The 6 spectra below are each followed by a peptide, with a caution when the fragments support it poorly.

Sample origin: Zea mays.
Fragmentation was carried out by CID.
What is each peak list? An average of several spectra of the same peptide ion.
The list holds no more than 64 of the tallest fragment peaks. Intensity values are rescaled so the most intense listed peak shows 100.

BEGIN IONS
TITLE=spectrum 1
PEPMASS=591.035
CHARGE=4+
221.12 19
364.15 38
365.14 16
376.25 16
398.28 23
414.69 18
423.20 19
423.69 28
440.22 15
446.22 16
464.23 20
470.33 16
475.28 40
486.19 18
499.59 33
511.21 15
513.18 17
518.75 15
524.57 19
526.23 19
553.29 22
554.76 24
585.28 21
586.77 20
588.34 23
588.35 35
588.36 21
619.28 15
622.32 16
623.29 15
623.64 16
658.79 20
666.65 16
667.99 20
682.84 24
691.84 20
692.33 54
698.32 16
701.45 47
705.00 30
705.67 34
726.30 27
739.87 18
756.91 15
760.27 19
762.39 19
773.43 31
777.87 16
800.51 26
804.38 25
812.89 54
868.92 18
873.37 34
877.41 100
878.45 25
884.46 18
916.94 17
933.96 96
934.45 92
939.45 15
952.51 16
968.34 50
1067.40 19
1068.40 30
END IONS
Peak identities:
a2	221.12
b3	364.15
y8-H2O(2+)	518.75
y4	553.29
y14(3+)	585.28
p-NH3(4+)	586.77
y16(3+)	666.65
y11-H2O(2+)	682.84
y11(2+)	691.84
y17(3+)	705.00
y12-NH3(2+)	739.87
y13-NH3(2+)	804.38
y13(2+)	812.89
y14-NH3(2+)	868.92
y14(2+)	877.41
y15(2+)	933.96
y15(2+) isotope	934.45
Suggested sequence: TFDMIEEIAEKEDKEDYKK
Assignment confidence: highly likely
Modifications: none

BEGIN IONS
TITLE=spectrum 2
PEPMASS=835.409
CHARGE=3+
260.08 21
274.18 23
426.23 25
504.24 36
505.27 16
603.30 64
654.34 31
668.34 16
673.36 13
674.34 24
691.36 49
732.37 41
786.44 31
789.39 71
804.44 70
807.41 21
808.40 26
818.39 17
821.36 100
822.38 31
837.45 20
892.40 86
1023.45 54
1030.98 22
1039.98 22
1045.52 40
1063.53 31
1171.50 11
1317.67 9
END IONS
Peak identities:
y2	274.18
b4	426.23
y4	504.24
b5-H2O	505.27
y5	603.30
b7-H2O	673.36
b7-NH3	674.34
b7	691.36
b8-H2O	786.44
b8	804.44
y7	892.40
y8	1023.45
y19-H2O(2+)	1030.98
y19(2+)	1039.98
b11-H2O	1045.52
b11	1063.53
b14-NH3	1317.67
Suggested sequence: QPLSPPALSGDLGTFMSW[Oxidation]VDDVR
Assignment confidence: about even
Next best: QPLSPPALSGDLGTFM[Oxidation]SWVDDVR (less likely)
Too few site-determining ions to place the modification firmly.
Species: Zea mays

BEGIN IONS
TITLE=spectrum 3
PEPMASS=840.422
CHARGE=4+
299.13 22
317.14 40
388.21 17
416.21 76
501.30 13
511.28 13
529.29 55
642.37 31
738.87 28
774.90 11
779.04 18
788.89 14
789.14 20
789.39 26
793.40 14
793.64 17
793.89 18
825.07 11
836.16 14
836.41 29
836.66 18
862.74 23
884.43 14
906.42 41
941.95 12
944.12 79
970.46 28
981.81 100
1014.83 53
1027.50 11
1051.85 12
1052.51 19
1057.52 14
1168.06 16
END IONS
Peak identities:
b3-H2O	299.13
b3	317.14
a4	388.21
b4	416.21
a5	501.30
b5-H2O	511.28
b5	529.29
b6	642.37
b14(2+)	738.87
y22(3+)	779.04
y29(4+)	793.40
y29(4+) isotope	793.64
y29(4+) 2nd isotope	793.89
p-NH3(4+)	836.16
p-NH3(4+) isotope	836.41
p-NH3(4+) 2nd isotope	836.66
y24(3+)	862.74
y16(2+)	884.43
b17(2+)	906.42
b18(2+)	941.95
y26(3+)	944.12
y18(2+)	970.46
y27(3+)	981.81
y9	1052.51
y29(3+)	1057.52
y22(2+)	1168.06
Suggested sequence: TSQVIIMNHPGQIGN[Deamidated]GYAPVLDC[Carbamidomethyl]HTSHIAVK
Assignment confidence: highly likely
Modifications: deamidation on N15 and carbamidomethylation on C23
Species: Zea mays

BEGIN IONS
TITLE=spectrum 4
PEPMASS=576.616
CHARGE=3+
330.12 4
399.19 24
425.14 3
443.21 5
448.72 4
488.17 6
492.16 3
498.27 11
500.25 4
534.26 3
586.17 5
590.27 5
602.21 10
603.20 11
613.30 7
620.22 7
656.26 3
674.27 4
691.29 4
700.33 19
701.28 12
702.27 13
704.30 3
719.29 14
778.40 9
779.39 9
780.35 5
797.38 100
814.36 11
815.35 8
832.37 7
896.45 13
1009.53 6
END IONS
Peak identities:
int DDV	330.12
y7(2+)	399.19
int DDVL	443.21
y8(2+)	448.72
b4-NH3	488.17
int NFDD	492.16
y4	498.27
b5-H2O	602.21
b5-NH3	603.20
y5	613.30
b5	620.22
a6	691.29
y6	700.33
b6-H2O	701.28
b6	719.29
y7-NH3	780.35
y7	797.38
b7-H2O	814.36
b7-H2O isotope	815.35
b7	832.37
y8	896.45
y9	1009.53
Suggested sequence: QNFDDVLVPSDHVSR
Assignment confidence: almost certain
Modifications: none

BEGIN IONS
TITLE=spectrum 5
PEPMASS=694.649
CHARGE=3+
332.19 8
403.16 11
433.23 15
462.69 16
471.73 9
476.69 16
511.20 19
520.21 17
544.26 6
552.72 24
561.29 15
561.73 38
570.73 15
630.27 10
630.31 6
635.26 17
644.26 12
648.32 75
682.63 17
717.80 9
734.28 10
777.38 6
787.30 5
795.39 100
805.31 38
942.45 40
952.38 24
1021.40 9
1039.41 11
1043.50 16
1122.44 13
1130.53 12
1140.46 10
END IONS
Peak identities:
y4	332.19
b8(2+)	403.16
y5	433.23
y9(2+)	471.73
b9(2+)	476.69
b10-H2O(2+)	511.20
b10(2+)	520.21
y6-NH3	544.26
y6	561.29
b11-H2O(2+)	561.73
b11(2+)	570.73
y7-H2O	630.31
b12-H2O(2+)	635.26
b12(2+)	644.26
y7	648.32
b13(2+)	717.80
b7	734.28
y8-H2O	777.38
b8-H2O	787.30
y8	795.39
b8	805.31
y9	942.45
b9	952.38
b10-H2O	1021.40
b10	1039.41
y10	1043.50
b11-H2O	1122.44
y11	1130.53
b11	1140.46
Suggested sequence: TAGHHDDAFSTFFSQTGAGK
Assignment confidence: almost certain
Modifications: none
Species: Zea mays

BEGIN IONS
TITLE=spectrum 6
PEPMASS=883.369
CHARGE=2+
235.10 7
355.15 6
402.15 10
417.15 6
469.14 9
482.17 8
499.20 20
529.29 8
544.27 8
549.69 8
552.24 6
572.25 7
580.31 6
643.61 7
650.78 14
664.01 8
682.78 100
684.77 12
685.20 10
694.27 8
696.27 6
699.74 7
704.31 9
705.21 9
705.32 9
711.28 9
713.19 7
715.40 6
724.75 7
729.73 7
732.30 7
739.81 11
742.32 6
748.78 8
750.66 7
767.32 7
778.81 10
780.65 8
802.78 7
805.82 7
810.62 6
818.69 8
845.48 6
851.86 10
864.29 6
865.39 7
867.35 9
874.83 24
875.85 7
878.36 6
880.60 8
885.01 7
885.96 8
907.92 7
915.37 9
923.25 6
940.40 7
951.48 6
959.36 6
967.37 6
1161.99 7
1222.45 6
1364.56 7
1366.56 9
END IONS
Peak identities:
b4	402.15
b5-NH3	482.17
b5	499.20
y5	544.27
y12-CH4SO(2+)	650.78
y12(2+)	682.78
b7-NH3	694.27
y6	704.31
b7	711.28
y13(2+)	739.81
p-NH3(2+)	874.83
b9	915.37
b11	1222.45
y12	1364.56
Suggested sequence: TGENPPDGFM[Oxidation]C[Carbamidomethyl]PGGWK
Assignment confidence: highly likely
Modifications: oxidation on M10 and carbamidomethylation on C11